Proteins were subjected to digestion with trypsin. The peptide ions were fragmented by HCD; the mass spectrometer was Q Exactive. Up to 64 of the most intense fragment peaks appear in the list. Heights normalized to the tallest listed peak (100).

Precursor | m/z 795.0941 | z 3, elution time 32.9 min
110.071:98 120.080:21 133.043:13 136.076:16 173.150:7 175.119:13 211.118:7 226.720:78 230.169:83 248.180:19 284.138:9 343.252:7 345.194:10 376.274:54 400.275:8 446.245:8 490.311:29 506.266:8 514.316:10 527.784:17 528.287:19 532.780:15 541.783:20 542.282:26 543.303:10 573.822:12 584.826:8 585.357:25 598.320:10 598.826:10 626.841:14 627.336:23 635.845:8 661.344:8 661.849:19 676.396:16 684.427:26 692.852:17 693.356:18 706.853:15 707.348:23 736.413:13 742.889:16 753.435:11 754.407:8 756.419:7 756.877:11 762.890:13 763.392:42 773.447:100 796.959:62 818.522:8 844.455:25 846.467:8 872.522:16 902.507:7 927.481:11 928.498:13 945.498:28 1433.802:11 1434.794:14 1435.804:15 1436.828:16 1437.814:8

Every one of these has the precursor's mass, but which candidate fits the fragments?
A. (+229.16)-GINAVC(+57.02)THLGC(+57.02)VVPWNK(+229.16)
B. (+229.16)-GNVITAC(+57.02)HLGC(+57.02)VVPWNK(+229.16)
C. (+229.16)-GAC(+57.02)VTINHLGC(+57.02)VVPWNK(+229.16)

The answer is A.

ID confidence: high, 99%
Peaks accounted for: 376.274 y1+; 490.311 y2+; 676.396 y3+; 773.447 y4+; 872.522 y5+; 400.275 b2+; 514.316 b3+; 585.357 b4+; 684.427 b5+; 844.455 b6+; 945.498 b7+; 541.783 b8++; 598.320 b9++; 626.841 b10++; 706.853 b11++; 756.419 y4-NH3+; 927.481 b7-H2O+; 532.780 b8-H2O++; 284.138 internal-PW; 110.071 imm H; 133.043 imm C(cam); 230.169 tag ion; 542.282 b8++ isotope; 598.826 b9++ isotope; 707.348 b11++ isotope; 928.498 b7-H2O+ isotope